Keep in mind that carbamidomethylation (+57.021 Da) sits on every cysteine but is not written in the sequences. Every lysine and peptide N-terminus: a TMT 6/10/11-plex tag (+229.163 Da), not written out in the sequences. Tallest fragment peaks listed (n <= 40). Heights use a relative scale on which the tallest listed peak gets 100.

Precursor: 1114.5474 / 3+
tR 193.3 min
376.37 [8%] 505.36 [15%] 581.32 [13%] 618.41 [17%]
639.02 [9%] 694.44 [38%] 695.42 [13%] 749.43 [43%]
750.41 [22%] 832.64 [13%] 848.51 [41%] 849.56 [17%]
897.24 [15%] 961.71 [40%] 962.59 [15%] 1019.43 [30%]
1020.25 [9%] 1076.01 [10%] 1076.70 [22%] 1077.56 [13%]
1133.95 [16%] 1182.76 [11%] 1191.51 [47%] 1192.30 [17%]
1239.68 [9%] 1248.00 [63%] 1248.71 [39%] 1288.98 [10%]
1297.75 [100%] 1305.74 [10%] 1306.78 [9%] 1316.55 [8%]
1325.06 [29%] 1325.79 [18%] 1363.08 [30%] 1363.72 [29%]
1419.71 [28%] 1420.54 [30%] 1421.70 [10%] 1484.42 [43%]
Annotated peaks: 376.37 y1 +K; 505.36 y2 +E; 618.41 y3 +L; 749.43 y4 +M; 1076.70 y7 +DIV; 1305.74 y9 +ND; 1325.06 y21(2+); 581.32 b3 +ITH; 694.44 b4 +I; 639.02 b10(2+); 832.64 b13(2+) +EEE; 897.24 b14(2+) +E; 1019.43 b16(2+) +ED; 1076.01 b17(2+) +N; 1133.95 b18(2+) +D; 1363.08 b22(2+); 1316.55 y21-17(2+); 1248.71 a10; 848.51 y5 or b6; 961.71 y6 or b15(2+); 1191.51 y8 or b19(2+); 1248.00 y19(2+) or b20(2+); 695.42 b4 isotope; 750.41 y4 isotope; 1077.56 y7 isotope; 1306.78 y9 isotope
Top hit: ITHIPGALEDEEEEEDNDDIVMLEK
Chance of being right: 99%
Modifications: only the fixed ones
Precursor error: -2.1 ppm
Cleavages seen: 12 of 24
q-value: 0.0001
Source protein: Lon protease homolog 2, peroxisomal (Lonp2, Q3MIB4)
Protein positions: 251-275
Neutral mass: 3340.620 Da
Order taken from the database: I1-H3, P5-D10, E15-D16, D19-V21

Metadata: Species of origin: Rattus norvegicus. Sample details: strain: Han Wistar (RjHan:WI); time: 12 weeks on diet; diet: CDAA and CSAA animals mixed in one TMT plex. Enzyme: trypsin. Peptides were fragmented with CID and the spectra were recorded on Orbitrap Fusion Lumos. Fragment masses are of low resolution, good to about 0.5 m/z.